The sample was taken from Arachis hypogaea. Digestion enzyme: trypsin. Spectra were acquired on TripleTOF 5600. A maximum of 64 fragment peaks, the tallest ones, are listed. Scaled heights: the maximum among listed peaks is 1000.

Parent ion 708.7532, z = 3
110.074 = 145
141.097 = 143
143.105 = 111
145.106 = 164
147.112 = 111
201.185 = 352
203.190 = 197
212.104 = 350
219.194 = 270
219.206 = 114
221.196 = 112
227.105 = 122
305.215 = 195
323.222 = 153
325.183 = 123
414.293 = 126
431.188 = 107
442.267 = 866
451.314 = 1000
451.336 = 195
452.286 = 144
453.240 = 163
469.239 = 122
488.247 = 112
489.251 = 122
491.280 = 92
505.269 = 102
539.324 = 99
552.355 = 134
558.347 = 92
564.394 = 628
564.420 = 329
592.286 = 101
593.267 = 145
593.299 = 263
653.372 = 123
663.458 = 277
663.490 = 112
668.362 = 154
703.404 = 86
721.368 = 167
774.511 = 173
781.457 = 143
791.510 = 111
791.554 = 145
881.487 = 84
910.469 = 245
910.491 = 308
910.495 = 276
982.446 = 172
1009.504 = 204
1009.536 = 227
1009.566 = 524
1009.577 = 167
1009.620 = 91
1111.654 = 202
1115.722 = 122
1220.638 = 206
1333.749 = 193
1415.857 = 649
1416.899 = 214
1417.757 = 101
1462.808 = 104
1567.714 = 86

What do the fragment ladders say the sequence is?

Precursor m/z 708.7532, charge 3+, neutral mass 2123.238 Da.

From a start of water plus a proton (19.018), the y ions read from the C-terminal end:
y1 451.314: +432.296 = K(+304.21)
y2 564.394: +113.080 = L/I
y3 663.458: +99.064 = V
From the last y ion up to MH+: 1460.79 = a gap, not read here

The b-ion series, read from the N-terminus, with a start of 1.007 (one proton):
b1 442.267: +441.260 = H with the terminal +304.21
b2 539.324: +97.057 = P
b3 668.362: +129.038 = E
b4 781.457: +113.095 = L/I
b5 910.495: +129.038 = E
b6 1009.566: +99.071 = V
b? 1333.749: +324.183 = a gap, not read here

From b 1333.749, y 663.458 and the neutral mass: 128.05 = Q

Partial sequence: (itraq8)-HPELEV(324.183 Da)QVLK(itraq8). Leu and Ile weigh the same, so both are written L.

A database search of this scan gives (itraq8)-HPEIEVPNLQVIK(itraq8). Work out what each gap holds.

324.183 = PNL (calculated 324.180)
Whole peptide: calculated 2123.256 Da, measured 2123.238.

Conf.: 0.99
Annotation: y(1) 451.314, b(1) 442.267, y(2) 564.394, b(6) 1009.566, y(3) 663.458, b(5) 910.495, b(8) 1220.638, b(9) 1333.749, y(4)-NH3 774.511, b(3) 668.362, immonium H 110.074, b(4) 781.457, internal-PNL 325.183, y(7) 1115.722, b(2) 539.324